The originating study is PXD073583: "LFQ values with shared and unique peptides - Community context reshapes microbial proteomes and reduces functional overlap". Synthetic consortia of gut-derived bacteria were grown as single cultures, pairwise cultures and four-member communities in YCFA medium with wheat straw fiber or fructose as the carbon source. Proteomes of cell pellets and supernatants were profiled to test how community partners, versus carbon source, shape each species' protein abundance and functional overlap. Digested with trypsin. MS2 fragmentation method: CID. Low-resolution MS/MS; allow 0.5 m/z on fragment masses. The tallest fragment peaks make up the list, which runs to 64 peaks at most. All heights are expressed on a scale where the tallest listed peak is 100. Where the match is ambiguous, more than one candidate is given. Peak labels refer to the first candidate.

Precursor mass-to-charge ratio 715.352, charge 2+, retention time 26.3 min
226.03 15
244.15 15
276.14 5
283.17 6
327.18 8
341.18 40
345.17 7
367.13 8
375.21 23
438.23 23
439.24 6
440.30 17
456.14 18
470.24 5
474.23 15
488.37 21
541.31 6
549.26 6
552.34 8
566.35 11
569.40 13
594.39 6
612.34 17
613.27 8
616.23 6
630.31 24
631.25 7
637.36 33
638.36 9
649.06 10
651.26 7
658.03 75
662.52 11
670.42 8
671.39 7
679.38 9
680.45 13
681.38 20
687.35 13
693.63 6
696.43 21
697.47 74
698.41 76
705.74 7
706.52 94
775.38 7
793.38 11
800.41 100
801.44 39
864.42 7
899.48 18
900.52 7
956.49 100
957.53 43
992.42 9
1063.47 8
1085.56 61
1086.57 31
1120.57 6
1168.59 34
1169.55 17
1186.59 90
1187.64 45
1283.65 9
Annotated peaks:
367.13 y3 +GYK
438.23 y4 +A
566.35 y5 +Q
637.36 y6 +A
800.41 y7 +Y
899.48 y8 +V
956.49 y9 +G
1085.56 y10 +E
1186.59 y11 +T
658.03 y12^2+ +K
244.15 b2 +DK
345.17 b3 +T
474.23 b4 +E
630.31 b6 +GV
793.38 b7 +Y
864.42 b8 +A
992.42 b9 +Q
1063.47 b10 +A
1120.57 b11 +G
1283.65 b12 +Y
549.26 y5-NH3
649.06 y12-H2O^2+
226.03 b2-H2O
327.18 b3-H2O
456.14 b4-H2O
612.34 b6-H2O
775.38 b7-H2O
706.52 precursor-H2O^2+
439.24 y4 13C
631.25 b6 13C
638.36 y6 13C
801.44 y7 13C
900.52 y8 13C
957.53 y9 13C
1086.57 y10 13C
1187.64 y11 13C
Possible sequences:
* DKTEGVYAQAGYK, very strong
Share of listed intensity explained: 67%
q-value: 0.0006
Protein: TldD protein (SAMN02745229_01034, A0A1M5WJA1)
Residues: 220-232
Measured neutral mass: 1428.689 Da